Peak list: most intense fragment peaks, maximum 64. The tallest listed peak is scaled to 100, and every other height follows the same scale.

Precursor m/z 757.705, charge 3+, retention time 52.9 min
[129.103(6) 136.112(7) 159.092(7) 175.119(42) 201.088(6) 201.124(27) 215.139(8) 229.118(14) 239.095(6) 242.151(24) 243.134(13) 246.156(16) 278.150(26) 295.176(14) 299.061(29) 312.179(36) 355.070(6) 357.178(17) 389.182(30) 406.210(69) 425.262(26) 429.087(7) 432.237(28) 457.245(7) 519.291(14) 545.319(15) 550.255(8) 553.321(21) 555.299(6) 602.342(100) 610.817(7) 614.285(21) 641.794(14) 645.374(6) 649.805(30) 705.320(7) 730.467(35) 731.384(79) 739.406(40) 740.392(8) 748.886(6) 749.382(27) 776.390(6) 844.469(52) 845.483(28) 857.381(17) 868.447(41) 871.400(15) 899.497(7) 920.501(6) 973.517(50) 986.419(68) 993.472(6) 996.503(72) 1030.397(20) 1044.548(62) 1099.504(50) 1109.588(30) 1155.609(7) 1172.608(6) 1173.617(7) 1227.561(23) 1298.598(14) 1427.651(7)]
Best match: DLQDRNDELQAELEGLWAR [99%]
PTMs: none
Chemical formula: C96H151N29O35
Explained intensity: 54%
Bond coverage: 14 of 18
Organism: Homo sapiens
Peak annotations:
175.12: y1
246.16: y2
432.24: y3
545.32: y4
602.34: y5
731.38: y6
844.47: y7
973.52: y8
1044.55: y9
1172.61: y10
229.12: b2
357.18: b3
857.38: b7
986.42: b8
1099.50: b9
550.26: b9^2
1227.56: b10
614.29: b10^2
1298.60: b11
649.81: b11^2
1427.65: b12
705.32: b12-H2O^2
201.12: a2
201.09: internal AE
215.14: internal EL-CO
242.15: internal LQ
243.13: internal EL
159.09: imm W
1173.62: y10 isotope

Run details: The biological source of the sample is Homo sapiens. Protease: trypsin. Precursor fragmentation: HCD.